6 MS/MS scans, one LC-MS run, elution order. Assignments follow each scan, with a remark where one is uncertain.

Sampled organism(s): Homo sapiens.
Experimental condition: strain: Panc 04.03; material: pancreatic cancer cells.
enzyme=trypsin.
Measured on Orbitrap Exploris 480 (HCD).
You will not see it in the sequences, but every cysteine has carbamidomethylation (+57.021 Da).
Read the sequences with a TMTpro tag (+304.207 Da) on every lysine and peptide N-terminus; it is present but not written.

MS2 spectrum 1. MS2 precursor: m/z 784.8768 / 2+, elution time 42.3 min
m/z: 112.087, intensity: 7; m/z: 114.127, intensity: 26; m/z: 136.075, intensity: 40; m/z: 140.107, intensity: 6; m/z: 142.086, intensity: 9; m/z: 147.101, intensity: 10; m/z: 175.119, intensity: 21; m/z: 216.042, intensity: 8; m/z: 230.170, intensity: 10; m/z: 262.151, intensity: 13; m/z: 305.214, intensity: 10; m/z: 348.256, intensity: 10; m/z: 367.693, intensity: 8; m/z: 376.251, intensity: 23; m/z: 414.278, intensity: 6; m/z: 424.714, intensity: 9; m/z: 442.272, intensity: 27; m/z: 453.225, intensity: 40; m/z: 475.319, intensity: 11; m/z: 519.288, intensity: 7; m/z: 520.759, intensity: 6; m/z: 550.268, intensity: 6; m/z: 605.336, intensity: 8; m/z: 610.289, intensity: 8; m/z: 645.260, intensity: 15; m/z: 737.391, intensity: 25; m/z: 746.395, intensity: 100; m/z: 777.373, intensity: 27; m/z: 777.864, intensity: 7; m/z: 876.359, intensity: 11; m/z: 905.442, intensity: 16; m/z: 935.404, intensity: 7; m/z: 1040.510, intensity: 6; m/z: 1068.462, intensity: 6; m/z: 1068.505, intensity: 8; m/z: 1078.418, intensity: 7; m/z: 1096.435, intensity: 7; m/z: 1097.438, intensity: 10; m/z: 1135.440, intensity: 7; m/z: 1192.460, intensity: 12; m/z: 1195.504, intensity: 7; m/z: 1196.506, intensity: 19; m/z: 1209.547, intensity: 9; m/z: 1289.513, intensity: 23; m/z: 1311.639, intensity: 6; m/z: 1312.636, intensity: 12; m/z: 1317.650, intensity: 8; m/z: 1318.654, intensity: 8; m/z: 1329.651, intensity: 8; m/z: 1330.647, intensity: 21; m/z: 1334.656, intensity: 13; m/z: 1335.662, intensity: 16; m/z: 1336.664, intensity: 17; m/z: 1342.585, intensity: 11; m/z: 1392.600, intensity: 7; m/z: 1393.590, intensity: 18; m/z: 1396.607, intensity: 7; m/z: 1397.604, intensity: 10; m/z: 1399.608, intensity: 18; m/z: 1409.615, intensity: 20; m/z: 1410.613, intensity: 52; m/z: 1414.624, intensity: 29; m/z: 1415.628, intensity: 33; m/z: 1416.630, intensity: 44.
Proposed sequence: AVCSTY[Phospho]LQSR
Reliability: 0.65
Other contenders: AVCS[Phospho]TYLQSR - 0.10; AVCST[Phospho]YLQSR - 0.10
These differ only in where the modification sits.
Fragment matches (top candidate): 112.087 (imm(R-NH3)) | 136.075 (imm(Y)) | 175.119 (y1) | 216.042 (imm(Y(ph))) | 262.151 (y2) | 305.214 (whole tag) | 348.256 (a1) | 376.251 (b1) | 475.319 (b2)

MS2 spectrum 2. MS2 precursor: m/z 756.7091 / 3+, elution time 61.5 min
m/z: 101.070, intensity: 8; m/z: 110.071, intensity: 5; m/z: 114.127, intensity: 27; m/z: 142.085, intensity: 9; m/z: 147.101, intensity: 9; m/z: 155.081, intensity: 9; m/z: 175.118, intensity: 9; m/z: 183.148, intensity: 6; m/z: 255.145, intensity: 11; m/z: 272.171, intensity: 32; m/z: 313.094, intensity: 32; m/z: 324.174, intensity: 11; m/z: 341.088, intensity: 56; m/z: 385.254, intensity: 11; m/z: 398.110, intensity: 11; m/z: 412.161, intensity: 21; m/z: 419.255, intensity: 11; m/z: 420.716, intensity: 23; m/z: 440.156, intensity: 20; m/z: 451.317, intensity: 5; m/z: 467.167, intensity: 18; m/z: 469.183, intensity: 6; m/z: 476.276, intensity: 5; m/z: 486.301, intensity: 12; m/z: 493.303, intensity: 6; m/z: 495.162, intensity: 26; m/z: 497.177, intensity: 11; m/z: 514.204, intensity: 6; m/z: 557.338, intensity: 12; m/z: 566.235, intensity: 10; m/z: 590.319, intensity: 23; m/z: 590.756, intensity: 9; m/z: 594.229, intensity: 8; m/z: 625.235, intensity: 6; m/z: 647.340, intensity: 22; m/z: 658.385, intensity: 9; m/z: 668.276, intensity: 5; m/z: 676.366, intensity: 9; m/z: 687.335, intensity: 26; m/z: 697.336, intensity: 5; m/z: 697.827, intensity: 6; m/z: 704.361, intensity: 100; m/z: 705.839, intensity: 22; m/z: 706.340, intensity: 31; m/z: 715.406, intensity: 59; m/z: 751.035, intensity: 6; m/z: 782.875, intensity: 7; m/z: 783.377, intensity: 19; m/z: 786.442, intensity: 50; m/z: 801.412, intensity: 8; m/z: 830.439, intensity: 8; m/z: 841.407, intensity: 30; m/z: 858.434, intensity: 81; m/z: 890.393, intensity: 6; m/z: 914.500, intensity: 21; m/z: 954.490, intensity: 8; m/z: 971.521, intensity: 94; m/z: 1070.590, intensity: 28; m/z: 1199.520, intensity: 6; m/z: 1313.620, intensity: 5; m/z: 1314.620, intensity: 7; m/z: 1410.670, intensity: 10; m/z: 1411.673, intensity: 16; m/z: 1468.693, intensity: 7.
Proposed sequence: NGNGGPGPY[Phospho]VGQAGTATLPR
Reliability: 0.99
Other contenders: none in contention
Fragment matches: 101.070 (imm(Q)) | 155.081 (int. GP) | 175.118 (y1) | 255.145 (y2-NH3) | 272.171 (y2) | 313.094 (int. PY[Phospho]-CO) | 341.088 (int. PY[Phospho]) | 385.254 (y3) | 398.110 (int. GPY[Phospho]) | 419.255 (b1) | 440.156 (int. PY[Phospho]V) | 476.276 (b2) | 486.301 (y4) | 495.162 (int. PGPY[Phospho]) | 497.177 (int. GPY[Phospho]V) | 557.338 (y5) | 590.319 (b3) | 594.229 (int. PGPY[Phospho]V) | 625.235 (int. PY[Phospho]VGQ) | 647.340 (b4) | 658.385 (y6) | 676.366 (a5) | 687.335 (b5-NH3) | 704.361 (b5) | 705.839 (y13²⁺) | 706.340 (y13²⁺ 13C) | 715.406 (y7) | 751.035 (p-NH3³⁺) | 782.875 (y15²⁺) | 786.442 (y8) | 801.412 (b6) | 830.439 (a7) | 841.407 (b7-NH3) | 858.434 (b7) | 914.500 (y9) | 954.490 (y10-NH3) | 971.521 (y10) | 1070.590 (y11) | 1313.620 (y12) | 1314.620 (y12 13C) | 1410.670 (y13) | 1411.673 (y13 13C)

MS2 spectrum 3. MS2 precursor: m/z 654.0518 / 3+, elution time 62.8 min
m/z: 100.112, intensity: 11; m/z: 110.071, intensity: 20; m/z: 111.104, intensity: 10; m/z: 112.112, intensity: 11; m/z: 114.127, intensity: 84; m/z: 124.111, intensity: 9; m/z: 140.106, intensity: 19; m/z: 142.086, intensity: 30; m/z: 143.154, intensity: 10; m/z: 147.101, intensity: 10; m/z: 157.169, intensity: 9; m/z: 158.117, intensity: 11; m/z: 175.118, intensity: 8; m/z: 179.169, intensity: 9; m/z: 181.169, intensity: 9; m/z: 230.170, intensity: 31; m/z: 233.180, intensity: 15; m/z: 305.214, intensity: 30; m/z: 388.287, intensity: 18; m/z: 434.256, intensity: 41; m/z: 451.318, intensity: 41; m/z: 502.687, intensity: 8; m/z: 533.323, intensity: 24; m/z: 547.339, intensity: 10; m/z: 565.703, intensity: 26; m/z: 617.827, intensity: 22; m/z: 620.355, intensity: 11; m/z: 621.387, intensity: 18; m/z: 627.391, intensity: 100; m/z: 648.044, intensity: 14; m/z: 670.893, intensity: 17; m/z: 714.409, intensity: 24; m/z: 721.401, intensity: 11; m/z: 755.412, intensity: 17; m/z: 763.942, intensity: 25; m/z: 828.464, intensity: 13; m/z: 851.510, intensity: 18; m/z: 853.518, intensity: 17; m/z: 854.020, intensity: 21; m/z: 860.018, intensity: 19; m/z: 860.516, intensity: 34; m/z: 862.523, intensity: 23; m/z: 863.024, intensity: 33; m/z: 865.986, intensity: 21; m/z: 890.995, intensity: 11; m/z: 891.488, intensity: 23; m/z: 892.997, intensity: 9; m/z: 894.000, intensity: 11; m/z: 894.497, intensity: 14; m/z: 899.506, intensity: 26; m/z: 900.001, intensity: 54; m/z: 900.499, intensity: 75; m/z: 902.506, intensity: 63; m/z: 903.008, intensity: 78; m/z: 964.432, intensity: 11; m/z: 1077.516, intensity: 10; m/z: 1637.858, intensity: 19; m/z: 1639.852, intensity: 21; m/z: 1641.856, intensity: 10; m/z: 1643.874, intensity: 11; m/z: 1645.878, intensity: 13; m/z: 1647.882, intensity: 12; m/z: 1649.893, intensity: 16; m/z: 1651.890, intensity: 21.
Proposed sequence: EVSTY[Phospho]IKK
Reliability: 0.99
Other contenders: none in contention
Fragment matches: 305.214 (whole tag) | 434.256 (b1) | 451.318 (y1) | 533.323 (b2) | 620.355 (b3) | 621.387 (p-H3PO4³⁺) | 648.044 (p-H2O³⁺) | 670.893 (y5²⁺) | 714.409 (y6²⁺) | 721.401 (b4) | 755.412 (b7²⁺) | 763.942 (y7²⁺) | 964.432 (b5) | 1077.516 (b6)

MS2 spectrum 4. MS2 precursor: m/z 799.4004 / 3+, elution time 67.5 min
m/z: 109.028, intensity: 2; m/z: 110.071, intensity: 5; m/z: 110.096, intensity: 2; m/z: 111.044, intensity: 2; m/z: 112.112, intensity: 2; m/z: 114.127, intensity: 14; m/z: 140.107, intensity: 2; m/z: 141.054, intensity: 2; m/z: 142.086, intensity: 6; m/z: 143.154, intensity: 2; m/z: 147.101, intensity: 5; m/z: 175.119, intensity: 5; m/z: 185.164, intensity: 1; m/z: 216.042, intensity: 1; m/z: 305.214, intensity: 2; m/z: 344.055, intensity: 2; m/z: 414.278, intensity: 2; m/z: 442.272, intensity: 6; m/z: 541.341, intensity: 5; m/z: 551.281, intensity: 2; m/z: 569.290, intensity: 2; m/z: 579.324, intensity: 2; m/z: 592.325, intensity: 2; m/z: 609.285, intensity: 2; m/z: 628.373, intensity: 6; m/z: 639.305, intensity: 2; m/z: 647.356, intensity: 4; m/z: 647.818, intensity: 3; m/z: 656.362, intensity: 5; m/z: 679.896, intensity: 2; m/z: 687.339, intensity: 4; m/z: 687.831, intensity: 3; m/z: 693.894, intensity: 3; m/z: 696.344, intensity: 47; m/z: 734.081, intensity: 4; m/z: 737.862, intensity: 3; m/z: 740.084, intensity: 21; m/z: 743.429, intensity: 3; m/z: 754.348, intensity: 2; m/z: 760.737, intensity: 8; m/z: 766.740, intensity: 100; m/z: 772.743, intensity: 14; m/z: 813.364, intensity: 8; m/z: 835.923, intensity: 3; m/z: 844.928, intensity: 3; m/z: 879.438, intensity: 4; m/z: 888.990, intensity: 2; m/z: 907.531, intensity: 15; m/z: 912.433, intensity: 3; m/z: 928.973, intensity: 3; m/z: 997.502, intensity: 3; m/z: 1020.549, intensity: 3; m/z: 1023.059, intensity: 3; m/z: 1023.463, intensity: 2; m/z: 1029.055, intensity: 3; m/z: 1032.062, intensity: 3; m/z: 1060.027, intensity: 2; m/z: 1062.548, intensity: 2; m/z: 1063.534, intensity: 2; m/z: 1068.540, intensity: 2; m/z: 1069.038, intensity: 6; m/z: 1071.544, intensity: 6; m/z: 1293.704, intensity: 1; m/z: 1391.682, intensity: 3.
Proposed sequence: HVSPVT[Phospho]PPREVPIY[Phospho]ANR
Reliability: 0.99
Other contenders: none in contention
Fragment matches: 110.071 (imm(H)) | 175.119 (y1) | 216.042 (imm(Y(ph))) | 305.214 (whole tag) | 414.278 (a1) | 442.272 (b1) | 541.341 (b2) | 579.324 (int. PPREV) | 628.373 (b3) | 639.305 (y10-NH3²⁺) | 647.818 (y10²⁺) | 687.339 (y11-H2O²⁺) | 687.831 (y11-NH3²⁺) | 693.894 (b10-H3PO4²⁺) | 696.344 (y11²⁺) | 737.862 (y12-H3PO4²⁺) | 743.429 (b11-H3PO4²⁺) | 766.740 (p-H3PO4³⁺) | 813.364 (y6) | 835.923 (y14-H3PO4²⁺) | 879.438 (y15-H3PO4²⁺) | 907.531 (b6-H3PO4) | 912.433 (y7) | 928.973 (y16-H3PO4²⁺) | 1023.463 (y8-H2O) | 1062.548 (b16-H3PO4²⁺) | 1391.682 (y11)

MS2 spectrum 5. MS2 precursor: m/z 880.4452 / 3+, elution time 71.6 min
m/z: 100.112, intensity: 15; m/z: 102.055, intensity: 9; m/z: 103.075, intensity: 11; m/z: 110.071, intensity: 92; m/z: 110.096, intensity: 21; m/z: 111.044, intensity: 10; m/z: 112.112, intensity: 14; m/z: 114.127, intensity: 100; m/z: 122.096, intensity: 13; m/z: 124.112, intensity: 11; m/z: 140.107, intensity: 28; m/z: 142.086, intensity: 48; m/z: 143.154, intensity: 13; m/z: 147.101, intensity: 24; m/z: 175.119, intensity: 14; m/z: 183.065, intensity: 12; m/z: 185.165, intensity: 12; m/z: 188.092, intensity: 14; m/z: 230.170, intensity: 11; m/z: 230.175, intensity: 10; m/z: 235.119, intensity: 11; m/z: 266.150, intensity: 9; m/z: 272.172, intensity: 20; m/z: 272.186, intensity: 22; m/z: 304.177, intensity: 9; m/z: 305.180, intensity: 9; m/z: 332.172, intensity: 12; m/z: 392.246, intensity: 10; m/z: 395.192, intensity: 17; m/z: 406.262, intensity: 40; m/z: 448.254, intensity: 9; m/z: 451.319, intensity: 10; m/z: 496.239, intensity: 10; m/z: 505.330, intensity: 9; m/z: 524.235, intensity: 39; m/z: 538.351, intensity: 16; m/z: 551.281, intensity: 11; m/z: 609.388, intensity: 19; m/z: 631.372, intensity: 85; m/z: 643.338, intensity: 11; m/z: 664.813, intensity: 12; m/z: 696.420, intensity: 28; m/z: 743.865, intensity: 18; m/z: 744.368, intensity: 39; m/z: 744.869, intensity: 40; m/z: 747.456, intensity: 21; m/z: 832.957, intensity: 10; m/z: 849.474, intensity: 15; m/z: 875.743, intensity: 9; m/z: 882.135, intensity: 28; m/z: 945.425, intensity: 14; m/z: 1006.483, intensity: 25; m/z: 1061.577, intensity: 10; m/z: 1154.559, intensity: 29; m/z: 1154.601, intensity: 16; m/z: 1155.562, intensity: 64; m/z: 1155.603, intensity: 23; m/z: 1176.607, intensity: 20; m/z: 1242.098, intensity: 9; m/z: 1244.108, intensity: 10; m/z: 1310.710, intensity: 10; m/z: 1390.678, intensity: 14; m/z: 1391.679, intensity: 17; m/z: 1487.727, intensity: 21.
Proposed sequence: TPQPPAEEPPHPLTY[Phospho]SQLPR
Reliability: 0.85
Other contenders: none in contention
Fragment matches: 102.055 (imm(E)) | 110.071 (imm(H)) | 175.119 (y1) | 266.150 (int. PPA) | 272.172 (y2) | 332.172 (int. PPH) | 395.192 (int. PPAE) | 406.262 (b1) | 524.235 (int. PPAEE) | 631.372 (b3) | 1154.559 (y9) | 1154.601 (b8)

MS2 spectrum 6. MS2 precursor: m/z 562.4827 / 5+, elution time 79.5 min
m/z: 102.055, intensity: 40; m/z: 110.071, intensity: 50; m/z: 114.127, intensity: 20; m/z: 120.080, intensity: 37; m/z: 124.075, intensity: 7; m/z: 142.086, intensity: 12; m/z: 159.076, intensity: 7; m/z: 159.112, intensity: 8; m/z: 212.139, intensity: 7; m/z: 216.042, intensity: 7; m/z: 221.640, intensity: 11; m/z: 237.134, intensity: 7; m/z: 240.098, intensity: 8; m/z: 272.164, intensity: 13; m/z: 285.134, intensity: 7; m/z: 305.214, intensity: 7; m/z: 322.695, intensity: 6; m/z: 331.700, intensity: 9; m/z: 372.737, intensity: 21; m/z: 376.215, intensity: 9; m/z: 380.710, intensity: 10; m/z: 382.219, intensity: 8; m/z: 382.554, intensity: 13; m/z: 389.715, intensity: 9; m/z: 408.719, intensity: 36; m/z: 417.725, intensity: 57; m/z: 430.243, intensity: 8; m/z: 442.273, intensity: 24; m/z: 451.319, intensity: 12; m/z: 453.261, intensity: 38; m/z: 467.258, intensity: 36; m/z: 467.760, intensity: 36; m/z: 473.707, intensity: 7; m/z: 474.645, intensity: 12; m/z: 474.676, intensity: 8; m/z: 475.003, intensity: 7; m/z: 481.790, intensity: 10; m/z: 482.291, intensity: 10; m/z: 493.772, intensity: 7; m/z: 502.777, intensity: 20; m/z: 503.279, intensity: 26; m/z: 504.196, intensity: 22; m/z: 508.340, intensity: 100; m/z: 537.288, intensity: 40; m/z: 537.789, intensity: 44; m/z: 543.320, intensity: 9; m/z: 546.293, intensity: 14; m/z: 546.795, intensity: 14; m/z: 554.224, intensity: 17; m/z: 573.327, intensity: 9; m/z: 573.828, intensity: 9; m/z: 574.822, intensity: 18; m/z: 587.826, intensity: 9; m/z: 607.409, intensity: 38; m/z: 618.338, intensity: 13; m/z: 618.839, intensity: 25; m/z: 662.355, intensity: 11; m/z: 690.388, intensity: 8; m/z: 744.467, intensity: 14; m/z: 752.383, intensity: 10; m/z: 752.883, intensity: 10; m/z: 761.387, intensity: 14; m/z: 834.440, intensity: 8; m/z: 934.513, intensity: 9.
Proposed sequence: HTFSGVAS[Phospho]VESSSGEAFHVGK
Reliability: 0.55
Other contenders: HTFSGVASVES[Phospho]SSGEAFHVGK - 0.25; HTFSGVASVESS[Phospho]SGEAFHVGK - 0.15
These differ only in where the modification sits.
Fragment matches (top candidate): 102.055 (imm(E)) | 110.071 (imm(H)) | 120.080 (imm(F)) | 221.640 (b1²⁺) | 237.134 (int. HV) | 272.164 (b2²⁺) | 285.134 (int. FH) | 305.214 (whole tag) | 372.737 (y4²⁺) | 408.719 (b5-H2O²⁺) | 417.725 (b5²⁺) | 442.273 (b1) | 451.319 (y1) | 467.258 (b6²⁺) | 467.760 (b6²⁺ 13C) | 481.790 (y6²⁺) | 482.291 (y6²⁺ 13C) | 493.772 (b7-H2O²⁺) | 502.777 (b7²⁺) | 508.340 (y2) | 537.288 (b8-H3PO4²⁺) | 537.789 (b8-H3PO4²⁺ 13C) | 543.320 (b2) | 574.822 (y8²⁺) | 607.409 (y3) | 618.338 (y9²⁺) | 690.388 (b3) | 744.467 (y4) | 834.440 (b5)